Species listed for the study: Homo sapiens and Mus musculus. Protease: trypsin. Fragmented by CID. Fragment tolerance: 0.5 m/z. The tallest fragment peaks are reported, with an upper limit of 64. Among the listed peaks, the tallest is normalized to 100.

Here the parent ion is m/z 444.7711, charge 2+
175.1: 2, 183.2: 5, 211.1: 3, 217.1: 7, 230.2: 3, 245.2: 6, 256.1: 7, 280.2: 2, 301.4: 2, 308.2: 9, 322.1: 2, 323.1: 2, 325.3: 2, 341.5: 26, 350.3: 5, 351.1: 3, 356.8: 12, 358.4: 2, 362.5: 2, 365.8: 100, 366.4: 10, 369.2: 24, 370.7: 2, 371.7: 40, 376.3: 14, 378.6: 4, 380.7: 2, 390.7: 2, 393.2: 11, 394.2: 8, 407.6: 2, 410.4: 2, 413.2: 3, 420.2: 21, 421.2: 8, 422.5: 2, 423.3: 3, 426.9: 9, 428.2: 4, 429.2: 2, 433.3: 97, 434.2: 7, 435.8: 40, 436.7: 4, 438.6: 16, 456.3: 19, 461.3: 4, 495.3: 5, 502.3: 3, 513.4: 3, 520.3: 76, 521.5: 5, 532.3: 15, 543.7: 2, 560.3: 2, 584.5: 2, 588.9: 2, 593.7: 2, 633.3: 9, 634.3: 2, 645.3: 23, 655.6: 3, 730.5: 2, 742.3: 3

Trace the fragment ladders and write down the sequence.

The 2+ precursor ion, m/z 444.7711, has neutral mass 887.528 Da.

y ladder from the C-terminus, baseline water + proton = 19.018:
y1 376.3: +357.3 = K(+229.16)
y2 433.3: +57.0 = G
y3 520.3: +87.0 = S
y4 633.3: +113.0 = L/I
y5 730.5: +97.2 = P
From: last y ion; to: whole peptide (MH+); difference: 158.0 = tentatively A + S, or G + T, order unknown

Here is the b series, read from the N-terminus and starting from a proton (1.007):
b ion 256.1: +255.1 = tentatively R + V, order unknown
b ion 369.2: +113.1 = L/I
b ion 456.3: +87.1 = S
b ion 513.4: +57.1 = G
Last b -> MH+ - H2O (whole peptide): 357.1 = K(+229.16)

Reading, N- to C-terminus: (158.0 Da)PLSGK[TMT6plex] (unresolved stretches are given as masses). I and L are not distinguished.

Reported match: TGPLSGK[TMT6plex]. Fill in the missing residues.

The gap of 158.0 is TG, calculated 158.069.
Total: 887.528 Da calculated, 887.528 Da from the precursor.

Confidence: confident
What each peak is:
  365.8 y(5)^2+
  433.3 y(2)
  520.3 y(3)
  435.8 parent-H2O^2+
  369.2 b(4)
  456.3 b(5)
  376.3 y(1)
  356.8 y(5)-H2O^2+
  633.3 y(4)
  308.2 y(4)-H2O^2+
  256.1 b(3)
  434.2 y(2) isotope
  521.5 y(3) isotope
  495.3 b(6)-H2O
  428.2 a(5)
  513.4 b(6)
  502.3 y(3)-H2O
  634.3 y(4) isotope
  730.5 y(5)